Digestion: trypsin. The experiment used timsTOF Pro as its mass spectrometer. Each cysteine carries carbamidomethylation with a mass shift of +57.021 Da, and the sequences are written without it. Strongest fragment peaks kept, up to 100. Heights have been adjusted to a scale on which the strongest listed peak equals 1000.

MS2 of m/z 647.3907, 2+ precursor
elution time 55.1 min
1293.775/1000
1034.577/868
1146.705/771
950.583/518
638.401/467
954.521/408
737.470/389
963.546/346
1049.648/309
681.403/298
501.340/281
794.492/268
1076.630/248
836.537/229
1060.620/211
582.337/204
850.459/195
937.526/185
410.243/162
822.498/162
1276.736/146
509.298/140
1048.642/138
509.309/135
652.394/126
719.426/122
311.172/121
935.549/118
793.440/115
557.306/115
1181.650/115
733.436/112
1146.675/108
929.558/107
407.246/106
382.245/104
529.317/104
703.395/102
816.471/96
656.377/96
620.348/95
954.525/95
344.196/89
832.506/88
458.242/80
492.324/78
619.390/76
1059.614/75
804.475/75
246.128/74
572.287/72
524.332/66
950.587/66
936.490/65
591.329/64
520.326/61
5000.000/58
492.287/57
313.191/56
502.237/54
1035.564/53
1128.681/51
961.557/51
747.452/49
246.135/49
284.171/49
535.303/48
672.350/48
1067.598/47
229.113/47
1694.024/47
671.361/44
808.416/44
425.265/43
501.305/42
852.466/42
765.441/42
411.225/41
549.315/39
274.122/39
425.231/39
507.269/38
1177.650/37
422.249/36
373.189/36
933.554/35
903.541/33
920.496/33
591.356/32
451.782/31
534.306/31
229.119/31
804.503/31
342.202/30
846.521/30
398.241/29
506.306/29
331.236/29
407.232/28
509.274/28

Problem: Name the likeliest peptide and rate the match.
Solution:
- FPVNVVHGLLAK, probability 99%

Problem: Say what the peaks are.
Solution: internal PVN 311.172, internal VNV 313.191, y3+ 331.236, b3+ 344.196, internal PVNV 410.243, b4+ 458.242, y5+ 501.340, internal PVNVV 509.309, a5+ 529.317, b5+ 557.306, y6+ 638.401, b6+ 656.377, y7+ 737.470, a7+ 765.441, b7+ 793.440, y8+ 836.537, b8+ 850.459, y9-NH3+ 933.554, a9+ 935.549, y9+ 950.583, b9+ 963.546, y10+ 1049.648, b10-NH3+ 1059.614, b10+ 1076.630, y11+ 1146.705, precursor+ 1293.775
Likely interfering peptide: DLICIVAQVHK [z=2] - b2+ 229.119, y2+ 284.171, b3+ 342.202, b4+ 502.237, y5+ 582.337, y6+ 681.403, y7+ 794.492, y8+ 954.521